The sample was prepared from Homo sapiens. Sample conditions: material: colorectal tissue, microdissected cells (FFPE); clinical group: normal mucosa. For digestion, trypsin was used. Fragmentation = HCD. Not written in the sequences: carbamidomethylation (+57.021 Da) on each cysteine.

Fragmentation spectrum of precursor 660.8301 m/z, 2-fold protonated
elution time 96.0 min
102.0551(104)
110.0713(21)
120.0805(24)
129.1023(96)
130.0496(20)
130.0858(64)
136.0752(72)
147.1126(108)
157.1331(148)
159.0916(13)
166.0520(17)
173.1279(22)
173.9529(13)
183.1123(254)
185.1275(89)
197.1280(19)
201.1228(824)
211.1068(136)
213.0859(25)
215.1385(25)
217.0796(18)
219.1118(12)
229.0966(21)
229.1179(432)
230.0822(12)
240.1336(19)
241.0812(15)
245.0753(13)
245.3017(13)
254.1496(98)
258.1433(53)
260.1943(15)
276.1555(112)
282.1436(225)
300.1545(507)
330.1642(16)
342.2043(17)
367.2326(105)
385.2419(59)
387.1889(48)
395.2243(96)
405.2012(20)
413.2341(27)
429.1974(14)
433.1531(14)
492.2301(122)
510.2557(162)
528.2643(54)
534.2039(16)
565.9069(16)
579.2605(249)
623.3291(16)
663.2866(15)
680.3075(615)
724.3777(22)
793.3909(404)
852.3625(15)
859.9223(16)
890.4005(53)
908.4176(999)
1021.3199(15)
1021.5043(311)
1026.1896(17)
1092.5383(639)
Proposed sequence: EVALDITSSEEK
Reliability: 0.99
Competing matches: -
Chemical formula: C55H93N13O24
Calculated mass: 1319.6456 Da
Share of listed intensity explained: 88%
Bonds covered: 10 of 11
Protein match: Complex I intermediate-associated protein 30, mitochondrial (NDUFAF1, Q9Y375)
Position in protein: 66-77
Species: Homo sapiens
Observed mass: 1319.646 Da
Labelled peaks:
y1 147.1126
y2 276.1555
y3 405.2012
y4 492.2301
y5 579.2605
y6 680.3075
y7 793.3909
y8 908.4176
y9 1021.5043
y10 1092.5383
b2 229.1179
b3 300.1545
b4 413.2341
b5 528.2643
y1-H2O 129.1023
y1-NH3 130.0858
y2-H2O 258.1433
y3-H2O 387.1889
y6-NH3 663.2866
y8-H2O 890.4005
b2-H2O 211.1068
b3-H2O 282.1436
b4-H2O 395.2243
b5-H2O 510.2557
a1 102.0551
a2 201.1228
a4 385.2419
int. AL-CO 157.1331
int. AL 185.1275
int. IT-H2O 197.1280
int. IT 215.1385
int. SE 217.0796
int. DIT 330.1642
int. LDI 342.2043
int. SSEE 433.1531